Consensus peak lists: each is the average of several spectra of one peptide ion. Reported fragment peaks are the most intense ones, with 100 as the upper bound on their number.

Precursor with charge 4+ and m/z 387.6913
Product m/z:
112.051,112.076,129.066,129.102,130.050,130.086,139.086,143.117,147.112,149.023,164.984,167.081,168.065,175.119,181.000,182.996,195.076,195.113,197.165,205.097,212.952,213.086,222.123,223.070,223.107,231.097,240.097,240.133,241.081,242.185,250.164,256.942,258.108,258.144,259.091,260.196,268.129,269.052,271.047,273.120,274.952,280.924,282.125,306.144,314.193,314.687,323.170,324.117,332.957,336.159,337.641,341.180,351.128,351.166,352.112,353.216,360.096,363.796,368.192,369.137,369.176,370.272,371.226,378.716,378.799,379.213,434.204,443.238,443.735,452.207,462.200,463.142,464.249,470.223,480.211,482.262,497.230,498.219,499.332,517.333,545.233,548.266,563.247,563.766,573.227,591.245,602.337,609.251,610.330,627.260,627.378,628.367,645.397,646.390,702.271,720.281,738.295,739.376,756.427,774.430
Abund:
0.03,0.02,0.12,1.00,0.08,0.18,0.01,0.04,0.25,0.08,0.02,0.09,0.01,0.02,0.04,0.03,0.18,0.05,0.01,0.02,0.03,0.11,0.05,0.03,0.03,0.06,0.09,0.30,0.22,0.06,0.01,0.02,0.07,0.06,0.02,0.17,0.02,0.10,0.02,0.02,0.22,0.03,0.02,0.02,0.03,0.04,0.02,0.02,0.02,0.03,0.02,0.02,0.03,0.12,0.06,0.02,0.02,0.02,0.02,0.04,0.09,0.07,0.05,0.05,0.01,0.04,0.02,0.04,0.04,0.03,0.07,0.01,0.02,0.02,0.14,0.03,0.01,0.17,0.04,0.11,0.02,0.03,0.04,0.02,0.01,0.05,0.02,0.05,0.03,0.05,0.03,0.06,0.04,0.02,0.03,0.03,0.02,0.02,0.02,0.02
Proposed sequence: EEKEEEEQEKLK - high
Modified residues: none | Formula: C64H106N16O28 | Calculated monoisotopic mass: 1546.7362 Da | Intensity explained: 46%
Fragment matches:
- 129.102: y1-H2O
- 130.086: y1-NH3
- 147.112: y1
- 231.097: a2
- 241.081: b2-H2O
- 242.185: y2-H2O
- 250.164: y4-H2O++
- 259.091: b2
- 260.196: y2
- 314.193: y5-H2O++
- 314.687: y5-NH3++
- 323.170: y10++++
- 353.216: EKL-H2O internal
- 369.176: b3-H2O
- 371.226: EKL internal
- 378.716: y6-H2O++
- 379.213: y6-H2O++ isotope
- 443.238: y7-H2O++
- 498.219: b4-H2O
- 517.333: y4
- 627.260: b5-H2O
- 627.378: y5-H2O
- 628.367: y5-NH3
- 645.397: y5
- 646.390: y5 isotope
- 756.427: y6-H2O
- 774.430: y6

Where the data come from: The sample was prepared from Mus musculus. These are HCD spectra.